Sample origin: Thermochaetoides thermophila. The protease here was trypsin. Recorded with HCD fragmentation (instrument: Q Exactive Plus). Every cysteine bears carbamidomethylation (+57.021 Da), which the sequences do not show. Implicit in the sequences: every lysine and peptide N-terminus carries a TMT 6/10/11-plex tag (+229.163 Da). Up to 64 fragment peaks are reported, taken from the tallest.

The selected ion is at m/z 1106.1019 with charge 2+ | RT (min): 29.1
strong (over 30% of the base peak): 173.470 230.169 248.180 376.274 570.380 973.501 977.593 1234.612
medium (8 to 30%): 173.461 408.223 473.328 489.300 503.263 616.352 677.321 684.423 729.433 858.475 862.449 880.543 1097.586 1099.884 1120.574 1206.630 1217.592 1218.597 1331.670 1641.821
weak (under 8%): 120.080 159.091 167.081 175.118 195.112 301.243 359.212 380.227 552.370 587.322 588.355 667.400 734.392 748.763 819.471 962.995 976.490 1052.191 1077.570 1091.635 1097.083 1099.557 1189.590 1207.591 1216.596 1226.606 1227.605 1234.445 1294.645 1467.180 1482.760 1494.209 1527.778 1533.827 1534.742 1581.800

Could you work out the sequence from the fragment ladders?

The precursor ion (m/z 1106.1019, charge 2+) has a neutral mass of 2210.189 Da.

y series, read from the C-terminus, starting from water plus a proton (19.018):
y1 376.274: +357.256 = K(+229.16)
y2 473.328: +97.054 = P
y3 570.380: +97.052 = P
y4 684.423: +114.043 = N
y6 880.543: +196.120 = a gap that could be P + V
y7 977.593: +97.050 = P
y8 1091.635: +114.042 = N
Beyond the last y ion, up to the whole peptide (MH+): 1119.56 = an unread stretch

Reading the b ions from the N-terminus, with a proton (1.007) as the start:
b1 359.212: +358.205 = E with the terminal +229.16
b3 503.263: +144.051 = a gap that could be G + S
b4 616.352: +113.089 = L/I
b5 729.433: +113.081 = L/I
b6 858.475: +129.042 = E
b7 973.501: +115.026 = D
b8 1120.574: +147.073 = F
b9 1234.612: +114.038 = N
b10 1331.670: +97.058 = P
b12 1527.778: +196.108 = a gap that could be P + V
b13 1641.821: +114.043 = N
Whole peptide (MH+, less water) minus the last b ion: 551.36 = an unread stretch

Result: E<144.051>LLEDFNP<196.108>NPPK, incomplete where a mass is shown. Each L may be isoleucine.

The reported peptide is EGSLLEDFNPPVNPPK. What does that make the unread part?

GS weighs 144.053, for the gap of 144.051.
PV weighs 196.121, for the gap of 196.108.
The peptide's calculated mass is 2210.199 Da.

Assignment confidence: high, 99%
Labelled peaks: 570.38: y3, 1234.61: b9, 977.59: y7, 973.50: b7, 230.17: intact tag, 376.27: y1, 684.42: y4, 1120.57: b8, 858.48: b6, 616.35: b4, 729.43: b5, 408.22: internal NPPV, 473.33: y2, 1097.59: precursor-NH3++, 1331.67: b10, 1218.60: b9-NH3 13C, 503.26: b3, 1217.59: b9-NH3, 880.54: y6, 1641.82: b13, 359.21: b1, 552.37: y3-H2O, 1216.60: b9-H2O, 1527.78: b12, 588.36: a4, 120.08: immonium F, 667.40: y4-NH3, 1091.64: y8, 195.11: internal PP